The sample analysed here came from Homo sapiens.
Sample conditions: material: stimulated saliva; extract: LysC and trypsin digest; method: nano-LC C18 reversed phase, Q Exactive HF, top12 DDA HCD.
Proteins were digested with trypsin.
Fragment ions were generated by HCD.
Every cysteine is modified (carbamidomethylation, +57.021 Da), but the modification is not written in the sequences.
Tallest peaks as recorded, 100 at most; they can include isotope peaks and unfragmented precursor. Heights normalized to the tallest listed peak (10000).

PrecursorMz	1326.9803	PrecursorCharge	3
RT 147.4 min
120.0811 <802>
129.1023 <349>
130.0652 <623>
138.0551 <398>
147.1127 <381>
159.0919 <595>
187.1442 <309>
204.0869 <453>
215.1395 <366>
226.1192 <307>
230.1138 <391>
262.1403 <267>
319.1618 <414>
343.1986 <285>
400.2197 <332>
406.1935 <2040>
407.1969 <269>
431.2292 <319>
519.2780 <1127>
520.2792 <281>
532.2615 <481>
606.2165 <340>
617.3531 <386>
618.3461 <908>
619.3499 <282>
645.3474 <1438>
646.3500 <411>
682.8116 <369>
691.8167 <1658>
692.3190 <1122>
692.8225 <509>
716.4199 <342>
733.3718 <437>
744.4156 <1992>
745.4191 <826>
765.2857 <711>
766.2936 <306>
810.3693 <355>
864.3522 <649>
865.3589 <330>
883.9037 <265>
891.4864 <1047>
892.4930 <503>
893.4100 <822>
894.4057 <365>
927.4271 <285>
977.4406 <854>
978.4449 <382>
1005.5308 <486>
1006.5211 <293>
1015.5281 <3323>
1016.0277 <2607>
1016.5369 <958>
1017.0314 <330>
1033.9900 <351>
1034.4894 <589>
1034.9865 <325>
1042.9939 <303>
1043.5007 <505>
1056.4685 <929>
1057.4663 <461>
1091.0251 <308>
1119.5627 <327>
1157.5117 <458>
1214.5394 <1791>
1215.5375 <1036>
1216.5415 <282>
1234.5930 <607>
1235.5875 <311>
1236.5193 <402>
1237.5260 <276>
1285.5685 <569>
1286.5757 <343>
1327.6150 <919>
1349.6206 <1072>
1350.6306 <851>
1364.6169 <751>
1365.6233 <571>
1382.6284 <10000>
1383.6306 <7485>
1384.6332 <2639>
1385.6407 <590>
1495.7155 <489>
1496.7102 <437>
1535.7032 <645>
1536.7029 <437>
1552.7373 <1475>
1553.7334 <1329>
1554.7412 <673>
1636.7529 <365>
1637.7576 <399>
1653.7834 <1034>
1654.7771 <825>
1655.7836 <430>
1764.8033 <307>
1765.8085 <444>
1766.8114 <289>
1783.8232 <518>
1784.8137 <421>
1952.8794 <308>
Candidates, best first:
#1 GNRGFIVFNNDDWTFSLTLQTGLPAGTYCDVISGDK (confidence 99%)
Calculated mass: 3977.8894 Da; Cleavages seen: 28 of 35; Order not fixed by the main ion series: G1-F5, S16-T18, L19-Q20
Ions assigned: 120.0811 is imm F | 129.1023 is y1-18 | 147.1127 is y1 | 159.0919 is imm W | 187.1442 is LT-28 internal | 215.1395 is LT internal | 226.1192 is PAG internal | 230.1138 is QT internal | 262.1403 is y2 | 319.1618 is y3 | 343.1986 is TLQ internal | 400.2197 is LQTG internal | 406.1935 is y4 | 407.1969 is y4 isotope | 519.2780 is y5 | 520.2792 is y5 isotope | 532.2615 is b5 | 617.3531 is a6 | 618.3461 is y6 | 619.3499 is y6 isotope | 645.3474 is b6 | 646.3500 is b6 isotope | 682.8116 is y13-18^2 | 691.8167 is y13^2 | 692.3190 is y13^2 isotope | 692.8225 is y13^2 2nd isotope | 716.4199 is a7 | 733.3718 is y7 | 744.4156 is b7 | 745.4191 is b7 isotope | 810.3693 is b14-17^2 | 883.9037 is b15-17^2 | 891.4864 is b8 | 892.4930 is b8 isotope | 893.4100 is y8 | 894.4057 is y8 isotope | 927.4271 is b16-17^2 | 1005.5308 is b9 | 1033.9900 is b18-18^2 | 1034.4894 is b18-17^2 | 1034.9865 is b18-17^2 isotope | 1042.9939 is b18^2 | 1043.5007 is b18^2 isotope | 1056.4685 is y9 | 1057.4663 is y9 isotope | 1091.0251 is b19-17^2 | 1119.5627 is b10 | 1157.5117 is y10 | 1214.5394 is y11 | 1215.5375 is y11 isotope | 1216.5415 is y11 2nd isotope | 1234.5930 is b11 | 1235.5875 is b11 isotope | 1285.5685 is y12 | 1286.5757 is y12 isotope | 1349.6206 is b12 | 1350.6306 is b12 isotope | 1364.6169 is y13-18 | 1365.6233 is y13-18 isotope | 1382.6284 is y13 | 1383.6306 is y13 isotope | 1384.6332 is y13 2nd isotope | 1385.6407 is y13 3rd isotope | 1495.7155 is y14 | 1496.7102 is y14 isotope | 1535.7032 is b13 | 1536.7029 is b13 isotope | 1552.7373 is y15 | 1553.7334 is y15 isotope | 1554.7412 is y15 2nd isotope | 1636.7529 is b14 | 1637.7576 is b14 isotope | 1653.7834 is y16 | 1654.7771 is y16 isotope | 1655.7836 is y16 2nd isotope | 1764.8033 is y17-17 | 1765.8085 is b15-18 | 1766.8114 is b15-18 isotope | 1783.8232 is b15 | 1784.8137 is b15 isotope